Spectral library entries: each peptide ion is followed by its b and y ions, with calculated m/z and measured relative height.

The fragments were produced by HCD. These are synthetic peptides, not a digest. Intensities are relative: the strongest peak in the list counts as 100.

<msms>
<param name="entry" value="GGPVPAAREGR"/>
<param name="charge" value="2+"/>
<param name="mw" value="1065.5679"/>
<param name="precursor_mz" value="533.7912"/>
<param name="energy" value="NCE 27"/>
<m_z>175.119 212.103 232.140 311.171 361.183 378.709 408.224 476.770 505.281 659.358 706.399 756.411 835.442 855.480 892.464</m_z>
<intensity>10 37 100 32 4 56 2 25 6 4 2 88 74 2 12</intensity>
<annotation>"y1" "b3" "y2" "b4" "y3" "y7++" "b5" "y9++" "y10++" "y6" "b8" "y7" "b9" "y8" "b10"</annotation>
</msms>

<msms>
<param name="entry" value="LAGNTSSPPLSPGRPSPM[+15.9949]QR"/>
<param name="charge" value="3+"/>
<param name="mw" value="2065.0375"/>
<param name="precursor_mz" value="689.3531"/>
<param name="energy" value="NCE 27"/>
<m_z>175.119 185.128 242.150 356.193 457.241 521.267 544.273 564.783 631.305 669.851 718.377 761.893 805.409 855.933 912.955 941.465 976.984</m_z>
<intensity>1 18 8 9 7 7 3 4 2 10 100 46 65 32 8 30 6</intensity>
<annotation>"y1" "b2" "b3" "b4" "b5" "y9++" "b6" "y10++" "b7" "y12++" "y13++" "y14++" "y15++" "y16++" "y17++" "y18++" "y19++"</annotation>
</msms>

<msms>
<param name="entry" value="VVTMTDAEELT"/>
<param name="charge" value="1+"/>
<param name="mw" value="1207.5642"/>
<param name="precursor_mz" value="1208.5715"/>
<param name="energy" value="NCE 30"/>
<m_z>199.144 300.192 431.232 647.307 847.387 976.429</m_z>
<intensity>40 100 30 32 45 53</intensity>
<annotation>"b2" "b3" "b4" "b6" "b8" "b9"</annotation>
</msms>